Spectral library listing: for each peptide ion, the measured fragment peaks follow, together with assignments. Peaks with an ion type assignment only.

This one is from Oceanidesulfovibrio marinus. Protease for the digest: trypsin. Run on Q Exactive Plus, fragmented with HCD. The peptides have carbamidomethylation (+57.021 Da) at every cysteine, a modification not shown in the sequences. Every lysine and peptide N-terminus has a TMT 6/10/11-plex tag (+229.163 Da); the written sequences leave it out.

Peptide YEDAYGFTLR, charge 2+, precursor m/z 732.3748
112.0868 7 imm. R-NH3
120.0808 36 imm. F
136.0756 13 imm. Y
158.0922 18 y1-NH3
175.1187 100 y1
187.1440 9 int TL-CO
215.1387 12 int TL
230.1698 89 whole tag
271.1759 20 y2-NH3
288.1337 8 int GFT-H2O
288.2019 7 y2
306.1432 6 int GFT
365.2376 18 a1
372.2228 14 y3-NH3
389.2488 6 y3
393.2330 22 b1
494.2816 5 a2
522.2748 19 b2
593.3371 7 y5
637.3017 84 b3
708.3401 15 b4
723.3639 15 p-H2O^2+
756.4015 5 y6
827.4395 74 y7
843.4041 5 a5
871.4028 17 b5
928.4245 35 b6
942.4665 15 y8
1047.4915 6 a7
1071.5067 17 y9
1075.4939 17 b7
1158.5322 11 b8-H2O
1176.5375 13 b8
Confidence: almost certain